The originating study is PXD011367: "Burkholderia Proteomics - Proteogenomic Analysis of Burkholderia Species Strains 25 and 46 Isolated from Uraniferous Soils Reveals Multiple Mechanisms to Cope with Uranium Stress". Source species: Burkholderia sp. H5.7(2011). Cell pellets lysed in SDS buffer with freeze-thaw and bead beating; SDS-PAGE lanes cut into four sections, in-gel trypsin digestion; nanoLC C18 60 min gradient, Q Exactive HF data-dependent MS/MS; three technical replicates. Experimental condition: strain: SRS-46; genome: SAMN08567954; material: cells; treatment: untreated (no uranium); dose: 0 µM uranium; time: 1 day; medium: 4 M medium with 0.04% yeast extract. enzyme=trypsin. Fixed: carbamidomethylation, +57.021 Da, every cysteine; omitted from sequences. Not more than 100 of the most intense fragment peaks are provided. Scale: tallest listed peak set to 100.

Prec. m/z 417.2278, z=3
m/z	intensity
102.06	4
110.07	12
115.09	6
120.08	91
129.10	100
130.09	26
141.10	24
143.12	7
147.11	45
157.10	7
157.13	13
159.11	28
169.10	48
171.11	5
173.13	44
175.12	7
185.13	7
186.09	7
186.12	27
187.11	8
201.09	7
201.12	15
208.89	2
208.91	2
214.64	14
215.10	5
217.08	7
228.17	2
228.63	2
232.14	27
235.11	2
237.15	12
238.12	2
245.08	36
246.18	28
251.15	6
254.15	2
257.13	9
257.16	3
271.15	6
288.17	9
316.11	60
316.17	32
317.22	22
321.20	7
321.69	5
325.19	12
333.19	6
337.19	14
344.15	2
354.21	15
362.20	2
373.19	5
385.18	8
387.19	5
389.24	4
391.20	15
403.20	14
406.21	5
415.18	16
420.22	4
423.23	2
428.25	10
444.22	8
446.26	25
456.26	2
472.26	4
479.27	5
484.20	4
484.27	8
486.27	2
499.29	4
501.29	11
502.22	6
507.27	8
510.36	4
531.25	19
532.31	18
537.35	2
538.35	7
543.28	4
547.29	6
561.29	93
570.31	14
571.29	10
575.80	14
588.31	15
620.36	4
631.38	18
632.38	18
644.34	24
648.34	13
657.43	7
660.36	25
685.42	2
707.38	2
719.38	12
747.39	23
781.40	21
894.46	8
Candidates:
1. VGGAAIHLSPDGR - likely, 65%
2. VGGAALHLSPDGR - unlikely, 30%
Leucine and isoleucine cannot be told apart here.
Measured neutral mass: 1248.662 Da
Assignments (top candidate): a2 (129.10), a3 (186.12), y2 (232.14), y6 (644.34), y7 (781.40), y5 (531.25), y7²⁺ (391.20), y12²⁺ (575.80), imm. H (110.07), y5-H2O²⁺ (257.13), y4 (444.22), y1 (175.12), b2 (157.10), GGA internal (186.09), y11²⁺ (547.29)
Likely interfering peptide: GKPAFSVDEAVK, 3+, precursor 416.56. Ions: y1 (147.11), y2 (246.18), y3 (317.22), b4 (354.21), y4 (446.26), y5 (561.29), b6 (588.31), y6 (660.36), y7 (747.39)